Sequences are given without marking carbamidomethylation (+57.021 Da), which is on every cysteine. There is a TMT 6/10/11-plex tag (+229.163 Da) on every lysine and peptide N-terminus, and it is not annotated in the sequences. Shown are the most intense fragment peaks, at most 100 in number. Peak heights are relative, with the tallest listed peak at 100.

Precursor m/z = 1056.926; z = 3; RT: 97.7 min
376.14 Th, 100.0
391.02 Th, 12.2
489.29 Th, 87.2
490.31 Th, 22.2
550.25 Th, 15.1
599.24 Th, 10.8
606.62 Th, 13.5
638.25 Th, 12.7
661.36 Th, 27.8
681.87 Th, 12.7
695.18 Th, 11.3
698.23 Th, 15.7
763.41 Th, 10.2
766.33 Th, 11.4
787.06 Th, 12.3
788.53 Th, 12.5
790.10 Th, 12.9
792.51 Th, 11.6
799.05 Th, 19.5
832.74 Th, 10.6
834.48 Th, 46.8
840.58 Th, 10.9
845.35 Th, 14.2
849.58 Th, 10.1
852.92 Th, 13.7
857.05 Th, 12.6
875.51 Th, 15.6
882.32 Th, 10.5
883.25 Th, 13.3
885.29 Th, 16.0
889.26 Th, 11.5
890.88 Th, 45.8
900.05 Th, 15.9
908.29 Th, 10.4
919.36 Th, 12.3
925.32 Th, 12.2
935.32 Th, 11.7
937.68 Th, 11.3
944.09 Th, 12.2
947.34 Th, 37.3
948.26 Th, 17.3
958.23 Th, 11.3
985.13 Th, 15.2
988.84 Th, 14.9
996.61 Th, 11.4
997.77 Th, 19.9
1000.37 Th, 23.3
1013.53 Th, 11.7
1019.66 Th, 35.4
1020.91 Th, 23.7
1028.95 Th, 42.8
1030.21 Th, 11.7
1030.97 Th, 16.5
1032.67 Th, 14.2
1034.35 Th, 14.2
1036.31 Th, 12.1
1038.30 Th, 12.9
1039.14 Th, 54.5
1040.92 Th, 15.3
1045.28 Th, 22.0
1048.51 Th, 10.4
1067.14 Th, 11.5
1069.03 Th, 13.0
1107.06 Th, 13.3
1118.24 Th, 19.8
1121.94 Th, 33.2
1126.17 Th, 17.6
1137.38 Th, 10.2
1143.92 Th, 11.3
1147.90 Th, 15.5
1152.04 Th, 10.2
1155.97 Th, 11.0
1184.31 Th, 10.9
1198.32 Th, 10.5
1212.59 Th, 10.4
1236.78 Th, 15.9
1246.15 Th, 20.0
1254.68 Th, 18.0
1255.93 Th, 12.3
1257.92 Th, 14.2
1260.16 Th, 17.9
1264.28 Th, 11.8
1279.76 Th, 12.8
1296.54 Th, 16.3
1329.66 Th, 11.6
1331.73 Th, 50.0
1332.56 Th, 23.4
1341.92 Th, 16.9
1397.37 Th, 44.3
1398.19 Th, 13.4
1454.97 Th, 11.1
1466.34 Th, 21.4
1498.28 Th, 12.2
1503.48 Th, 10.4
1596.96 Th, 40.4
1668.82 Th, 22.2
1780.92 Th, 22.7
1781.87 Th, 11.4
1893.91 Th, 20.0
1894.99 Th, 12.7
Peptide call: AQLGLELEELEAAALLVQEEETALK
Assignment confidence: 0.99
Calculated mass: 3167.7583 Da | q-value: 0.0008 | From protein: Protein SHQ1 homolog (SHQ1, Q6PI26) | Organism: Homo sapiens | Measured neutral mass: 3167.756 Da | Order not shown by the fragments: A1-G4, L5-E9, L10-A12, V17-Q18, T22-A23
Fragment annotation: 376.14 is y1; 489.29 is y2; 661.36 is y4; 919.36 is y6; 1048.51 is y7; 638.25 is y9^2; 787.06 is y12^2; 599.24 is b4; 1212.59 is b9; 763.41 is b12^2; 1596.96 is b13; 799.05 is b13^2; 834.48 is b14^2; 1780.92 is b15; 890.88 is b15^2; 947.34 is b16^2; 1254.68 is b21^2; 1397.37 is b24^2; 1331.73 is b23-H2O^2; 490.31 is y2 iso1; 1781.87 is b15 iso1

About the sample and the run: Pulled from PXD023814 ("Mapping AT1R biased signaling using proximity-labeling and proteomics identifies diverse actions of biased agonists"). The material is from Homo sapiens. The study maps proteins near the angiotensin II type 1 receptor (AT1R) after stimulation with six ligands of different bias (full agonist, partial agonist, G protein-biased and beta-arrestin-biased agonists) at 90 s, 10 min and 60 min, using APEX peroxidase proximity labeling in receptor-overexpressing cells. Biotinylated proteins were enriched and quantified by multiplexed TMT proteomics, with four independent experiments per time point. Conditions of this sample: material: cells (streptavidin-enriched proximity-labeled proteins); genotype: doxycycline-inducible AT1R-APEX overexpression; extract: biotin-streptavidin enrichment; method: TMT multiplexed labeling, Orbitrap. The digest was prepared with trypsin. The fragments were produced by CID. MS2 resolution: low (0.5 m/z tolerance).